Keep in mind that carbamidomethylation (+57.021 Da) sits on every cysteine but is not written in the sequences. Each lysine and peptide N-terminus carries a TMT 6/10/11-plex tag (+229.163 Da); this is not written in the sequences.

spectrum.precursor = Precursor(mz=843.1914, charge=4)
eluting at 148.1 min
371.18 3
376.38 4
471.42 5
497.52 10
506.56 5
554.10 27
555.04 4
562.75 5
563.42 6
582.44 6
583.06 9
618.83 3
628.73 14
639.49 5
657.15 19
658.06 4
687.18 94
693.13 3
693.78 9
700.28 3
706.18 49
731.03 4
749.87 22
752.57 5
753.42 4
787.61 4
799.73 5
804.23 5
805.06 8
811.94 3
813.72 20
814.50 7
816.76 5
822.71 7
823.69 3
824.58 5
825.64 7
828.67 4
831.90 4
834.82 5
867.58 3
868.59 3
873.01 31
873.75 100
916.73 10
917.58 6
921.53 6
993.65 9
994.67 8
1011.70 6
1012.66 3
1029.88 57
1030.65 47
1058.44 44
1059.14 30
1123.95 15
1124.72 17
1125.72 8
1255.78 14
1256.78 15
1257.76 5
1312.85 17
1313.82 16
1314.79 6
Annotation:
376.38,y1 +K
824.58,y13 2+
873.01,y14 2+ +P
916.73,y15 2+ +S
1029.88,y17 2+ +PE
1058.44,y18 2+ +G
706.18,y18 3+
1123.95,y19 2+ +M
749.87,y19 3+
471.42,b2 +QL
639.49,b4 +PA
752.57,b5 +L
867.58,b6 +D
1011.70,b8 +GS
1124.72,b9 +L
1255.78,b10 +M
628.73,b10 2+
1312.85,b11 +G
657.15,b11 2+
813.72,b14 2+ +PES
993.65,b8-H2O
1012.66,b8 isotope
1125.72,b9 isotope
1313.82,b11 isotope
ID: QLPALDGSLMGPESPPAQEEEAPVSPHK
P(correct): 90%
Could also be: none
Modifications: only the fixed ones
Bonds covered: 12 of 27
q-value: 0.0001
Organism: Homo sapiens
Precursor neutral mass: 3368.736 Da
Residues the ladder does not order: Q1-L2, P3-A4, G7-S8, P12-E13, P16-H27

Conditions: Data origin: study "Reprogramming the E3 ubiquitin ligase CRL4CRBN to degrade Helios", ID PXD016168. The biological source of the sample is Homo sapiens. Enzyme used for proteolysis: trypsin. Setup: Orbitrap Fusion Lumos, CID. Fragment masses are of low resolution, good to about 0.5 m/z.